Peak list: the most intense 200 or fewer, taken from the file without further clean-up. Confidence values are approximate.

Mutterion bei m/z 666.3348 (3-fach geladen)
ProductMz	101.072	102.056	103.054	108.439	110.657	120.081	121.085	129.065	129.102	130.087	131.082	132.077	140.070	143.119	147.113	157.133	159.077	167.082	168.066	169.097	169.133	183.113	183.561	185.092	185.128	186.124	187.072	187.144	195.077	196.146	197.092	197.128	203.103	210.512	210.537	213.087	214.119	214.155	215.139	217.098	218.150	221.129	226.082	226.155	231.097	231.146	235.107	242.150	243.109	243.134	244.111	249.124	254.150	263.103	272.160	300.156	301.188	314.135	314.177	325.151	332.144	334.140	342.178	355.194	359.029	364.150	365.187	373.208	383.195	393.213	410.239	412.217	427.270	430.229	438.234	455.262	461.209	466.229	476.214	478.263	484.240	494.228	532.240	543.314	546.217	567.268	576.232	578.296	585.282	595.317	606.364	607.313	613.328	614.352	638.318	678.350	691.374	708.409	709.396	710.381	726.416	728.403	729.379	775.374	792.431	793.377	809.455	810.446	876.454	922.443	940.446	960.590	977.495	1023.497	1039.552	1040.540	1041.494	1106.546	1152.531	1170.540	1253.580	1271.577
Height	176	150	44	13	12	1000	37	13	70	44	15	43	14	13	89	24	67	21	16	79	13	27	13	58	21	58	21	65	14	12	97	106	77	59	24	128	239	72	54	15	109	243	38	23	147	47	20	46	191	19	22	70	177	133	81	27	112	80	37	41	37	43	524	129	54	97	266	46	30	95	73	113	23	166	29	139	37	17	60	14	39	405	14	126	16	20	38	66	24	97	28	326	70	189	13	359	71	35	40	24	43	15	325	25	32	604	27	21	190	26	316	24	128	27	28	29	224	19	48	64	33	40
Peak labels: imm. F (120.081), y7 (793.377), b3 (342.178), y4 (494.228), y6 (678.350), y5 (607.313), y7-CH4SO (729.379), y8 (940.446), y3 (365.187), TF-CO internal (221.129), b2 (214.119), y9 (1041.494), NQ internal (243.109), y8-CH4SO (876.454), y6-CH4SO (614.352), IGT-H2O internal (254.150), imm. Q (101.072), y4-CH4SO (430.229), imm. E (102.056), TE internal (231.097), b4 (455.262), FD internal (263.103), TE-H2O internal (213.087), y9-CH4SO (977.495), y5-CH4SO (543.314), y3-CH4SO (301.188), y2 (218.150), TL-H2O internal (197.128), TFD internal (364.150), b2-NH3 (197.092), b6-H2O (595.317), y1 (147.113), IGT internal (272.160), TET-H2O internal (314.135), TE-CO internal (203.103), QI-CO internal (214.155), y1-H2O (129.102), TF internal (249.124), b6 (613.328), GT internal (159.077), TL-CO internal (187.144), y10 (1170.540), y4-H2O (476.214), a2 (186.124), TL internal (215.139), y10-H2O (1152.531), QI internal (242.150), GTLT internal (373.208), y1-NH3 (130.087), FDA internal (334.140), b7 (726.416), b3-NH3 (325.151), y11 (1271.577), b7-NH3 (709.396), TET internal (332.144), imm. F 13C (121.085), AIEM(+15.99) internal (461.209), b7-H2O (708.409), y11-H2O (1253.580), b4-NH3 (438.234), b10-H2O (1039.552), DAI internal (300.156), b8-H2O (809.455), y8-H2O (922.443), y7-H2O (775.374), AI-CO internal (157.133), a4 (427.270), NQ internal 13C (244.111), AI internal (185.128), DA internal (187.072), FD-CO internal (235.107), IE internal (243.134), GT-CO internal (131.082)
First choice: VNQIGTLTETFDAIEM(+15.99)AK [high]
Calculated monoisotopic mass: 1995.9823 Da
Mass error: +0.1 ppm
Backbone bonds with an ion: 15 of 17
Protein: Enolase (eno, P37869)
Location: 340-357
Organism: Bacillus subtilis
Stretches of unproven order: V1-N2, G5-T6

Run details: Origin (species): Bacillus subtilis subsp. subtilis str. 168. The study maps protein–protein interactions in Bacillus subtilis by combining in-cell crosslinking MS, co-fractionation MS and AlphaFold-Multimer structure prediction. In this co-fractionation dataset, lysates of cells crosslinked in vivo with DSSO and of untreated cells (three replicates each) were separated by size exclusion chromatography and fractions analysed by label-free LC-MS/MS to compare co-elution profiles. Recorded for this sample: strain: 168. Proteins were proteolysed with trypsin. The measurements were made on Q Exactive.